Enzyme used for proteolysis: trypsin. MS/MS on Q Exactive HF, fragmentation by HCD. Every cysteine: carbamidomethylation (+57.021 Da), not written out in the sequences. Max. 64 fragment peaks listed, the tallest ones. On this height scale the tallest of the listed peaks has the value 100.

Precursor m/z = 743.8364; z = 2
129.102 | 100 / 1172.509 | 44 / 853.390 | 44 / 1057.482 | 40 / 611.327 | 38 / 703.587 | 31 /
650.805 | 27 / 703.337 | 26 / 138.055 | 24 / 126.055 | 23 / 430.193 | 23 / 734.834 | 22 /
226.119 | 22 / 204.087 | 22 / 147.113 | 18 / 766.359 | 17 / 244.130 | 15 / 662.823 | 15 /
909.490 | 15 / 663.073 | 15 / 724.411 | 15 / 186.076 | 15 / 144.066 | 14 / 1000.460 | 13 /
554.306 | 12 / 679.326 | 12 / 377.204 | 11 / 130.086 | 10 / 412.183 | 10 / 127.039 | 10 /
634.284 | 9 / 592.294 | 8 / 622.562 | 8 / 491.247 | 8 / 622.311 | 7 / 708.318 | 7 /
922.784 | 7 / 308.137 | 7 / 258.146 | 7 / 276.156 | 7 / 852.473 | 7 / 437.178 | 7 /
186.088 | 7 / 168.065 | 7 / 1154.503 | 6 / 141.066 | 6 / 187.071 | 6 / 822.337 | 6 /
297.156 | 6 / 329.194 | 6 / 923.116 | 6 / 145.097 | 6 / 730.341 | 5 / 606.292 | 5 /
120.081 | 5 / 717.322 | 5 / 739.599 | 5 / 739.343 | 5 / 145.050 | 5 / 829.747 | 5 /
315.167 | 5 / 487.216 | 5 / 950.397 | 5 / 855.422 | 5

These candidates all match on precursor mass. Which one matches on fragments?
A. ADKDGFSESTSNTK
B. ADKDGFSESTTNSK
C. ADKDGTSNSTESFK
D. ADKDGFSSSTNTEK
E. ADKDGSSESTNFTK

(D)
The matched b and y ions number 13 for A, 13 for B, 10 for C, 18 for D and 10 for E.

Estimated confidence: 0.99
Annotated peaks: 120.081 immonium F, 129.102 y(1)-H2O, 130.086 y(1)-NH3, 147.113 y(1), 187.071 b(2), 244.130 internal-DK, 258.146 y(2)-H2O, 276.156 y(2), 297.156 b(3)-H2O, 315.167 b(3), 377.204 y(3), 412.183 b(4)-H2O, 430.193 b(4), 487.216 b(5), 491.247 y(4), 592.294 y(5), 606.292 a(6), 634.284 b(6), 650.805 y(12)++, 679.326 y(6), 708.318 y(13)++, 734.834 precursor-H2O++, 766.359 y(7), 853.390 y(8), 1000.460 y(9), 1057.482 y(10), 1154.503 y(11)-H2O, 1172.509 y(11)